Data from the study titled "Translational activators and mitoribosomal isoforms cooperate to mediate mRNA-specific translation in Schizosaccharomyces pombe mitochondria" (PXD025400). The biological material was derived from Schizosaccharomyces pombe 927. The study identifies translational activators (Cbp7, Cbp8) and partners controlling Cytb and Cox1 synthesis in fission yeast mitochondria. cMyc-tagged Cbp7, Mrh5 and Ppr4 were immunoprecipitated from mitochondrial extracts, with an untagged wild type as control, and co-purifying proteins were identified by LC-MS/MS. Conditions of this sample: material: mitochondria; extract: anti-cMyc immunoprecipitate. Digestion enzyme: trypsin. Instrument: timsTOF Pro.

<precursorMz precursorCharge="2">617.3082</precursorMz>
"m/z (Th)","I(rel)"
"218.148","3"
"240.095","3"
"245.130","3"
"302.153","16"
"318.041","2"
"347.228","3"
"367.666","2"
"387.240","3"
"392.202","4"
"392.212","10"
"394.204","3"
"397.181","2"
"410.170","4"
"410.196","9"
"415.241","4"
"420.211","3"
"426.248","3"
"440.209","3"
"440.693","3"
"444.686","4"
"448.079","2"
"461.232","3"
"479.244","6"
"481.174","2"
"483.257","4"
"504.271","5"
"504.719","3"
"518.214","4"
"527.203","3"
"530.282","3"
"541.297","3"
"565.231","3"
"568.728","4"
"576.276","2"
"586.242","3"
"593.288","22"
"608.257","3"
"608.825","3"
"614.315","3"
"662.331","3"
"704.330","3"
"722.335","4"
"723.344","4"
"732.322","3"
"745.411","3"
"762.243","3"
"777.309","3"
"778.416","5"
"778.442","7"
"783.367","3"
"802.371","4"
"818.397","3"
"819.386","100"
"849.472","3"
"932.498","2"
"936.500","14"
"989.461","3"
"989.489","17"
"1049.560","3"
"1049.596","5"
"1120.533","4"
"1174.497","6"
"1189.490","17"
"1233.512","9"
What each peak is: y4+ at 392.212 | y5+ +S at 479.244 | y7+ +GG at 593.288 | y8+ +E at 722.335 | y9+ +P at 819.386 | y9++ at 410.196 | y11+ +GL at 989.489 | y12+ +M at 1120.533 | b2+ +LM at 245.130 | b3+ +G at 302.153 | b4+ +L at 415.241 | y5-H2O+ at 461.232 | y8-H2O+ at 704.330 | y9-NH3+ at 802.371 | a4+ at 387.240
Plausible peptides:
1. LMGLPEGGSTSGK (confidence 99%)
Explained intensity: 52%
Backbone bonds with an ion: 8 of 12
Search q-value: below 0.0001
Source protein: Meiotically up-regulated gene 31 protein (mug31, Q9US56)
Residues the ladder does not order: T10-K13